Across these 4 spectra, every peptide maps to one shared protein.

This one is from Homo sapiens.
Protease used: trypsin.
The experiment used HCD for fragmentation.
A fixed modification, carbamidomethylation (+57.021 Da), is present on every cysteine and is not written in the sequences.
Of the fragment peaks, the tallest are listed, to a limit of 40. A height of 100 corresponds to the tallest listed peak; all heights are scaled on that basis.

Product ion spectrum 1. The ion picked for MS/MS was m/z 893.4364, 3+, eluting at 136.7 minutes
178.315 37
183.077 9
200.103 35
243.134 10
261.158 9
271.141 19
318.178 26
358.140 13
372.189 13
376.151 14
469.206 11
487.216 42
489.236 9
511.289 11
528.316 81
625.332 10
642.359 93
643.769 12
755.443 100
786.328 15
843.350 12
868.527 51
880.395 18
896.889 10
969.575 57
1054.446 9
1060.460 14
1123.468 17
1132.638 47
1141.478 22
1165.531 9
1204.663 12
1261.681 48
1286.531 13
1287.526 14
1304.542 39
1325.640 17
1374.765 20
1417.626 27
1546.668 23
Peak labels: 261.158 y2 +NK, 318.178 y3 +G, 528.316 y5 +PL, 642.359 y6 +N, 755.443 y7 +L, 868.527 y8 +L, 969.575 y9 +T, 1132.638 y10 +Y, 1261.681 y11 +E, 1374.765 y12 +I, 200.103 b2 +AQ, 271.141 b3 +A, 372.189 b4 +T, 487.216 b5 +D, 786.328 b8 +PDS, 843.350 b9 +G, 1054.446 b11 +PN, 1141.478 b12 +S, 1304.542 b13 +Y, 1417.626 b14 +I, 1546.668 b15 +E, 511.289 y5-17, 625.332 y6-17, 183.077 b2-17, 469.206 b5-18, 1123.468 b12-18, 1286.531 b13-18, 1287.526 b13-17, 243.134 int. IE
First choice: AQATDPDSGPNSYIEYTLLNPLGNK
Assignment confidence: 0.99

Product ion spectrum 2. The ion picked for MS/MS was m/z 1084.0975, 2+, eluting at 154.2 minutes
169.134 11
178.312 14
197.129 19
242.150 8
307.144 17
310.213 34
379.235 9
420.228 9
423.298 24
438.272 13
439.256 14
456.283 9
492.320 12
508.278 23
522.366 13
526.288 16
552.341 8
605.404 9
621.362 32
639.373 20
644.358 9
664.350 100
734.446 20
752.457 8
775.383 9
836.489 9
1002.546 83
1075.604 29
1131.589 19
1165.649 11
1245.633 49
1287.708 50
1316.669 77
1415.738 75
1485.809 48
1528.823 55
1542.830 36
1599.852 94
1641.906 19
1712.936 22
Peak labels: 307.144 y2 +CK, 420.228 y3 +L, 664.350 y5 +PF, 1002.546 y8 +PLQ, 1131.589 y9 +E, 1245.633 y10 +N, 1316.669 y11 +A, 1415.738 y12 +V, 1528.823 y13 +I, 1641.906 y14 +I, 526.288 b5, 639.373 b6 +I, 752.457 b7 +I, 1165.649 b11, 775.383 y6-17, 508.278 b5-18, 621.362 b6-18, 734.446 b7-18, 169.134 int. PV-28, 197.129 int. PV, 310.213 int. LPV, 423.298 int. LPVI, 522.366 int. PVIIV
First choice: ESLPVIIVANEPLQPFLCK
Assignment confidence: 0.99
Further peaks fit a co-eluting peptide: QLTLLGGPTPNTGAALEFVLR, charge 2, m/z 1084.61; its peaks: 242.150 b2, 456.283 b4, 1287.708 y12, 1485.809 y14, 1542.830 y15, 1599.852 y16, 1712.936 y17

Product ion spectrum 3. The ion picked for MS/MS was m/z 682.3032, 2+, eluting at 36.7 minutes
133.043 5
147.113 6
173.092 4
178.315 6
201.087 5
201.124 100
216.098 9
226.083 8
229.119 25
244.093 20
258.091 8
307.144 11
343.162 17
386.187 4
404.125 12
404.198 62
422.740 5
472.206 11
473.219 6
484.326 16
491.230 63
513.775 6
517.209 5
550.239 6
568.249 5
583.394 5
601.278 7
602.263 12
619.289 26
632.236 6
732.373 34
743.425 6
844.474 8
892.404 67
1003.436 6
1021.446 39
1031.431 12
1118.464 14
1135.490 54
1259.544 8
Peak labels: 147.113 y1 +K, 307.144 y2 +C, 404.198 y3 +P, 491.230 y4 +S, 619.289 y5 +Q, 732.373 y6 +L, 892.404 y7 +C, 1021.446 y8 +E, 1135.490 y9 +N, 568.249 y9^2+, 229.119 b2 +DI, 343.162 b3 +N, 472.206 b4 +E, 632.236 b5 +C, 386.187 y3-18, 473.219 y4-18, 601.278 y5-18, 602.263 y5-17, 1003.436 y8-18, 1118.464 y9-17, 201.124 a2, 216.098 int. QS, 226.083 int. NE-18, 244.093 int. NE, 258.091 int. PC, 404.125 int. NEC, 517.209 int. INEC, 133.043 C(cam) immonium
First choice: DINECLQSPCK
Assignment confidence: 0.99

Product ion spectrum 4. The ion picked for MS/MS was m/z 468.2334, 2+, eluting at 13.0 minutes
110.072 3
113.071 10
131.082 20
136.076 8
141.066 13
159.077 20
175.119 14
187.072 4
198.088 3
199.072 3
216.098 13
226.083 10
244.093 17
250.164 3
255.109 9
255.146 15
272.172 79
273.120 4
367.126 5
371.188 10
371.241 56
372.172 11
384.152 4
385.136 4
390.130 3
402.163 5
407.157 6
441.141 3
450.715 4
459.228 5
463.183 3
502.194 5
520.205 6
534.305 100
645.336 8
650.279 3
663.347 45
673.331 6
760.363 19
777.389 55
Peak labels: 175.119 y1 +R, 272.172 y2 +P, 371.241 y3 +V, 534.305 y4 +Y, 663.347 y5 +E, 777.389 y6 +N, 159.077 b2 +GT, 273.120 b3 +N, 402.163 b4 +E, 255.146 y2-17, 645.336 y5-18, 760.363 y6-17, 141.066 b2-18, 255.109 b3-18, 384.152 b4-18, 385.136 b4-17, 131.082 a2, 459.228 prec-18^2+, 198.088 int. TN-18, 216.098 int. TN, 226.083 int. NE-18, 244.093 int. NE, 407.157 int. NEY, 136.076 Y immonium
First choice: GTNEYVPR
Assignment confidence: 0.99

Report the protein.
Protocadherin Fat 4 (FAT4, Q6V0I7).